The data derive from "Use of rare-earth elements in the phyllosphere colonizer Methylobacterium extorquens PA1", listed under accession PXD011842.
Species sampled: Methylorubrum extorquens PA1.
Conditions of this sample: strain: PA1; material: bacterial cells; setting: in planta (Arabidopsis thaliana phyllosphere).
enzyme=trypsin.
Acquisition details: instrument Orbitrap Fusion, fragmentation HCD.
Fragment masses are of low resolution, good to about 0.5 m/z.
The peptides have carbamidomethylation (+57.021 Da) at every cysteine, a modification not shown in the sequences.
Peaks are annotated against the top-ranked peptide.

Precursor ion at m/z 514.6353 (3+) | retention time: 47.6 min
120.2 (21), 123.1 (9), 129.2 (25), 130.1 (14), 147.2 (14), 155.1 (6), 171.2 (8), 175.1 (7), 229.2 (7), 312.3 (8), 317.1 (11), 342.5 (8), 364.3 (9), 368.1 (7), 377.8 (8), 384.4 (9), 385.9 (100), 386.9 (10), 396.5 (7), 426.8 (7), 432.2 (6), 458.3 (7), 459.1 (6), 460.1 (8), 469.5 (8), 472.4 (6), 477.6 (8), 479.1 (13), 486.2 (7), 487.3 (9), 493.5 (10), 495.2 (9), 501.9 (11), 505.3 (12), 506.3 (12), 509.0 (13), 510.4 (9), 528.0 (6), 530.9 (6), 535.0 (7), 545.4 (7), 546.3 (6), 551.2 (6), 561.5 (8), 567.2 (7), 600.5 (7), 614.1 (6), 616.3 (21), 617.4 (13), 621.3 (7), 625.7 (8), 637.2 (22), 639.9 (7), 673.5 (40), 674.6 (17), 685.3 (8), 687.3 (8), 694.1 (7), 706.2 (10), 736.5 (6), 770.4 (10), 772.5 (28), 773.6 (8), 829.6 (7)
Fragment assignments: 147.2 is y1 +K, 616.3 is y6, 673.5 is y7 +G, 770.4 is y8 +P, 385.9 is y8(2+), 171.2 is b2 +LG, 685.3 is b7, 772.5 is b8 +S, 129.2 is y1-H2O, 384.4 is a4, 509.0 is p-H2O(3+), 674.6 is y7+i, 773.6 is b8+i
Best hit: LGLKTDGSPGGVTVLK (secure, 99%)
Modifications: none | Molecular formula: C68H120N18O22 | Calculated monoisotopic mass: 1540.8825 Da | Matched intensity: 40% | Residues the ladder does not order: L1-G2, L3-G7, G11-L15